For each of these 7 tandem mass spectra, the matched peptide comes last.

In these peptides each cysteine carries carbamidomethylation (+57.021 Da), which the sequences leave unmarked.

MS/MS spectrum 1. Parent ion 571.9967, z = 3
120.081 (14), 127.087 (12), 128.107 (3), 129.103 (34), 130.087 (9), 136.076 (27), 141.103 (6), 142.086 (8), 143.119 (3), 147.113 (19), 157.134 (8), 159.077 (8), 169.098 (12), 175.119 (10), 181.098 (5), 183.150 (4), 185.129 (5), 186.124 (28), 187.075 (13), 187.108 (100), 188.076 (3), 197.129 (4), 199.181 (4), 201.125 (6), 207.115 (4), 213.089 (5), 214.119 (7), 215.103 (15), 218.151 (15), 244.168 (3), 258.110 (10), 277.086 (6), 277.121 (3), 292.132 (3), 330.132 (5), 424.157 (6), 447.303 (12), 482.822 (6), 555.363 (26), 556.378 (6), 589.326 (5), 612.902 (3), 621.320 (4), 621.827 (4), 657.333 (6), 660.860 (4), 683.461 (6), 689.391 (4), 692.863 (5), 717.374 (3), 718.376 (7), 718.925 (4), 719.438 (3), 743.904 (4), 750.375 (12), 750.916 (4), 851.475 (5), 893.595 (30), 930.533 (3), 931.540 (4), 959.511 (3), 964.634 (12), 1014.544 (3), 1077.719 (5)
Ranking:
1. NVM(+15.99)EFLAPLKPVAIR (confident, 99%)
Elemental formula: C79H132N20O20S
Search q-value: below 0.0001
What each peak is:
175.119,y1+ +R
555.363,y5+
683.461,y6+ +K
893.595,y8+ +PL
447.303,y8++
964.634,y9+ +A
482.822,y9++
1077.719,y10+ +L
612.902,y11++ +F
214.119,b2+ +NV
186.124,a2+
424.157,int. M(+15.99)EF
120.081,imm F

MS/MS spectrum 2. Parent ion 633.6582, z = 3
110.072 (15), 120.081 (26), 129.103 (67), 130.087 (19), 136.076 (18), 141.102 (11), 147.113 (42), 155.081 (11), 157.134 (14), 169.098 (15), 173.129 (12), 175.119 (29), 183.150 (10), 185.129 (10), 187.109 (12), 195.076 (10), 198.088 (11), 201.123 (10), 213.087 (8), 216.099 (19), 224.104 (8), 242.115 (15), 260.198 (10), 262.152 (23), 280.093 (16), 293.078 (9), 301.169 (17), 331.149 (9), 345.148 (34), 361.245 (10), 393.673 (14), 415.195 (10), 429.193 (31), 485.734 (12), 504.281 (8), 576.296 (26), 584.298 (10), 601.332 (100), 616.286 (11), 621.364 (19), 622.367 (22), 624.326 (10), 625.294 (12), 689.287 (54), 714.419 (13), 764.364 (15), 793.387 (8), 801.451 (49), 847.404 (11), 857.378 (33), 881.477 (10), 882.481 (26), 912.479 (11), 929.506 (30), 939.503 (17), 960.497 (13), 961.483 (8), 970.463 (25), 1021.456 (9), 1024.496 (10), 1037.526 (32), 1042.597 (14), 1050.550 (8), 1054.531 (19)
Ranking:
1. M(+15.99)CRPQPALQSLPLESR (confident, 99%)
Elemental formula: C79H135N25O25S2
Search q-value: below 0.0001
What each peak is:
175.119,y1+ +R
262.152,y2+ +S
504.281,y4+ +LE
601.332,y5+ +P
301.169,y5++
714.419,y6+ +L
801.451,y7+ +S
929.506,y8+ +Q
1042.597,y9+ +L
689.287,b5+
345.148,b5++
393.673,b6++ +P
857.378,b7+ +A
429.193,b7++
970.463,b8+ +L
485.734,b8++
584.298,y5-NH3+
912.479,y8-NH3+
625.294,b5-CH4SO+
141.102,int. PA-CO
157.134,int. AL-CO
169.098,int. PA
173.129,int. SL-CO
185.129,int. AL
198.088,int. QS-H2O
201.123,int. SL
216.099,int. QS

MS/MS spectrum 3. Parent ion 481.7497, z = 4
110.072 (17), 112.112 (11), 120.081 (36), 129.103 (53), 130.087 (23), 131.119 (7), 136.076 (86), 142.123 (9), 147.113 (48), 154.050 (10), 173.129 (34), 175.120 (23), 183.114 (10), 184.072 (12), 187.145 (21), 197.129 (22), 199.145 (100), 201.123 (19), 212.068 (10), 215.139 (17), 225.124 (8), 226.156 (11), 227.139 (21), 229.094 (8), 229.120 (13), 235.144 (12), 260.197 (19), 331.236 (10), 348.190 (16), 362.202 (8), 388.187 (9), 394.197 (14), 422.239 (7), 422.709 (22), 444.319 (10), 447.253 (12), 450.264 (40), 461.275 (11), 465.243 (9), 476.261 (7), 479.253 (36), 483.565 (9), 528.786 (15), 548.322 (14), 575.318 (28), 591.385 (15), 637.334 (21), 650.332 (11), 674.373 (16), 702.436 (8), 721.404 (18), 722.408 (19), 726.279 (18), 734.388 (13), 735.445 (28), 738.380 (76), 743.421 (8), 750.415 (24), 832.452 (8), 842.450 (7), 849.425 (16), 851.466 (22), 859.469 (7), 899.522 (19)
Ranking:
1. M(+15.99)KGDYDVTVPKVEGEIK (probable, 90%)
Elemental formula: C84H138N20O29S
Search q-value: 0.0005
What each peak is:
147.113,y1+ +K
260.197,y2+ +I
674.373,y6+
899.522,y8+ +PK
450.264,y8++
726.279,b6+
129.103,y1-H2O+
130.087,y1-NH3+
136.076,imm Y

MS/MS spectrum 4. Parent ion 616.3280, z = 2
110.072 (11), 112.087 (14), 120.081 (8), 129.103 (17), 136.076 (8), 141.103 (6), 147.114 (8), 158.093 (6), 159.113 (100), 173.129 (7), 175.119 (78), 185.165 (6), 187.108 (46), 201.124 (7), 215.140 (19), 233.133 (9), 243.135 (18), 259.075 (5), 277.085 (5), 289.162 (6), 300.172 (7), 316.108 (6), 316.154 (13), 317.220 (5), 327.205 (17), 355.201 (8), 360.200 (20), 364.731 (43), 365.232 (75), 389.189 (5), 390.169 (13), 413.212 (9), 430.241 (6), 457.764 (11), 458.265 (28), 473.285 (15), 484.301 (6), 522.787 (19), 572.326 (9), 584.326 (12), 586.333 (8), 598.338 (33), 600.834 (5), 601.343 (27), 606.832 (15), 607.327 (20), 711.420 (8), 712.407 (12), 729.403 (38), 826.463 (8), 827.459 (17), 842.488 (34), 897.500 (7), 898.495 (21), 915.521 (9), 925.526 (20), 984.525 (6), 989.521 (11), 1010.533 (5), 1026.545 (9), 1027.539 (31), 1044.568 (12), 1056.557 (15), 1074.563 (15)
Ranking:
1. LEM(+15.99)LQQIANR (confident, 99%)
Elemental formula: C51H90N16O17S
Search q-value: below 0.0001
What each peak is:
175.119,y1+ +R
289.162,y2+ +N
360.200,y3+ +A
473.285,y4+ +I
601.343,y5+ +Q
729.403,y6+ +Q
842.488,y7+ +L
989.521,y8+ +M(+15.99)
243.135,b2+ +LE
390.169,b3+ +M(+15.99)
158.093,y1-NH3+
925.526,y8-CH4SO+
215.140,a2+
584.326,prec-CH4SO++
607.327,prec-H2O++
389.189,int. M(+15.99)LQ
112.087,imm R-NH3

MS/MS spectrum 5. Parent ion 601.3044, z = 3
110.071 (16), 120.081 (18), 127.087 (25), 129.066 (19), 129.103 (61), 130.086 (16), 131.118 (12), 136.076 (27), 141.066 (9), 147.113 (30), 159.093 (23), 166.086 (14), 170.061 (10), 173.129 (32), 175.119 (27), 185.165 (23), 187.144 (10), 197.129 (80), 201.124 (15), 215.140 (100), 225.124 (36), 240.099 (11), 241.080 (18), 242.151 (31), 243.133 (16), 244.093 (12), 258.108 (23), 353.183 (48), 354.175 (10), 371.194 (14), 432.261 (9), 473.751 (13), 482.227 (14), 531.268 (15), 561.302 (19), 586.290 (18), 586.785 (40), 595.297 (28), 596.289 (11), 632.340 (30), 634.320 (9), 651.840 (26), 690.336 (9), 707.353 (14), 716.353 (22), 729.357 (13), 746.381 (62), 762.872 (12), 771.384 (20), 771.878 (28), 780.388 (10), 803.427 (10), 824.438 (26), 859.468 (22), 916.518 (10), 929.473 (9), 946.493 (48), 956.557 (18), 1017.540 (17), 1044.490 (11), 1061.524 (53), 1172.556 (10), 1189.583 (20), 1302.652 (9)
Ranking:
1. ELQELQDSLNAEREK (confident, 99%)
Elemental formula: C74H124N22O30
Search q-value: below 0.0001
What each peak is:
147.113,y1+ +K
432.261,y3+ +RE
561.302,y4+ +E
632.340,y5+ +A
746.381,y6+ +N
859.468,y7+ +L
946.493,y8+ +S
473.751,y8++
1061.524,y9+ +D
531.268,y9++
1189.583,y10+ +Q
595.297,y10++
1302.652,y11+ +L
651.840,y11++
716.353,y12++ +E
780.388,y13++ +Q
243.133,b2+ +EL
371.194,b3+ +Q
129.103,y1-H2O+
130.086,y1-NH3+
729.357,y6-NH3+
929.473,y8-NH3+
1044.490,y9-NH3+
1172.556,y10-NH3+
586.290,y10-H2O++
586.785,y10-NH3++
707.353,y12-H2O++
771.384,y13-H2O++
771.878,y13-NH3++
225.124,b2-H2O+
353.183,b3-H2O+
482.227,b4-H2O+
596.289,b5-NH3+
215.140,a2+
173.129,int. SL-CO
201.124,int. SL
240.099,int. QE-H2O
242.151,int. LQ
244.093,int. QD
258.108,int. QE

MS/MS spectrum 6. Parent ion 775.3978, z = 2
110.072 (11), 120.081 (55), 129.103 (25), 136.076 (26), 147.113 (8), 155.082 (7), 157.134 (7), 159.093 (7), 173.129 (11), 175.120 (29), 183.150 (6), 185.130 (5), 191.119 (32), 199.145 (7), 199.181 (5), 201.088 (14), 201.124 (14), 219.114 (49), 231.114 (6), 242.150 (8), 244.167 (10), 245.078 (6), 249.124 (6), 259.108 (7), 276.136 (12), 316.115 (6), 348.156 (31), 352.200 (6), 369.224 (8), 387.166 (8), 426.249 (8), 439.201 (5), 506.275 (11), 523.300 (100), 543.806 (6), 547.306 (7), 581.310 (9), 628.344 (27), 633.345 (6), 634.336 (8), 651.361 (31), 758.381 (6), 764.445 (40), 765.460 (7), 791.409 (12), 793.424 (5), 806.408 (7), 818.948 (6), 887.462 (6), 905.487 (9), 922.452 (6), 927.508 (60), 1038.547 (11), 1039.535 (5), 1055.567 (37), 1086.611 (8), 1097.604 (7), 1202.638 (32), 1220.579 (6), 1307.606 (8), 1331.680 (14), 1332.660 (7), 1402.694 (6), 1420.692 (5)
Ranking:
1. FAEFQYLQPGPPR (confident, 99%)
Elemental formula: C74H104N18O19
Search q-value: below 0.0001
What each peak is:
175.120,y1+ +R
369.224,y3+ +PP
426.249,y4+ +G
523.300,y5+ +P
651.361,y6+ +Q
764.445,y7+ +L
927.508,y8+ +Y
1055.567,y9+ +Q
1202.638,y10+ +F
1331.680,y11+ +E
219.114,b2+ +FA
348.156,b3+ +E
352.200,y3-NH3+
506.275,y5-NH3+
634.336,y6-NH3+
1038.547,y9-NH3+
191.119,a2+
155.082,int. PG
201.088,int. AE
242.150,int. LQ
276.136,int. FQ
439.201,int. FQY
120.081,imm F
136.076,imm Y

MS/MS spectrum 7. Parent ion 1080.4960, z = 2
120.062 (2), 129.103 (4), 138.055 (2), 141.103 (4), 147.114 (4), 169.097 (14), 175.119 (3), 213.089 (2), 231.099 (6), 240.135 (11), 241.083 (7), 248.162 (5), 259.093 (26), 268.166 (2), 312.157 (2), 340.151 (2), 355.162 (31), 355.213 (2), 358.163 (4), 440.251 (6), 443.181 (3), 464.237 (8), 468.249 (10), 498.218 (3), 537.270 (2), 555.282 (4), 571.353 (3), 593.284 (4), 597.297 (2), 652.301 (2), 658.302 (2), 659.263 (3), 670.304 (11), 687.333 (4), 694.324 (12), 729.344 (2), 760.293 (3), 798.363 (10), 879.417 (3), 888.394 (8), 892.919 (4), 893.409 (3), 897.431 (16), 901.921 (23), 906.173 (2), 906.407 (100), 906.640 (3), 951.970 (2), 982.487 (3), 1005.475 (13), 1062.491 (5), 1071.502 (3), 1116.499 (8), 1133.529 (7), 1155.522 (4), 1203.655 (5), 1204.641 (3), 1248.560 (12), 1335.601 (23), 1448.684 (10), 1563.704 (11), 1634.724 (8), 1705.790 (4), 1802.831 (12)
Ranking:
1. EEVPAADLSDQVPDTESETK (confident, 99%)
Elemental formula: C89H142N22O40
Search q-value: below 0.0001
What each peak is:
147.114,y1+ +K
248.162,y2+ +T
464.237,y4+ +SE
593.284,y5+ +E
694.324,y6+ +T
906.407,y8+ +PD
1005.475,y9+ +V
1133.529,y10+ +Q
1248.560,y11+ +D
1335.601,y12+ +S
1448.684,y13+ +L
1563.704,y14+ +D
1634.724,y15+ +A
1705.790,y16+ +A
1802.831,y17+ +P
901.921,y17++
259.093,b2+ +EE
358.163,b3+ +V
597.297,b6+ +PAA
1155.522,b11+
129.103,y1-H2O+
888.394,y8-H2O+
1116.499,y10-NH3+
892.919,y17-H2O++
893.409,y17-NH3++
241.083,b2-H2O+
340.151,b3-H2O+
231.099,a2+
1071.502,prec-H2O++
141.103,int. PA-CO
169.097,int. PA
213.089,int. PD
240.135,int. PAA
268.166,int. VPA
312.157,int. VPD
355.162,int. PAAD
443.181,int. PDTE
468.249,int. PAADL
555.282,int. PAADLS

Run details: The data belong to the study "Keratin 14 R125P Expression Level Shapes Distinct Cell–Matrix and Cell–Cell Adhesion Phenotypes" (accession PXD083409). The sample analysed here came from Homo sapiens. The study asks how the expression level of the dominant keratin 14 R125P mutation, which causes epidermolysis bullosa simplex, reshapes the adhesome and matrisome. Integrin adhesion complexes were isolated from isogenic human keratinocyte lines expressing defined ratios of wild-type and mutant K14 and quantified by label-free spectral-count proteomics. Recorded for this sample: material: integrin adhesion complexes from keratinocytes; time: 72 h culture; extract: DTBP-crosslinked integrin adhesion complex isolation, in-gel trypsin digestion. The proteins underwent trypsin digestion. Source instrument: Q Exactive HF.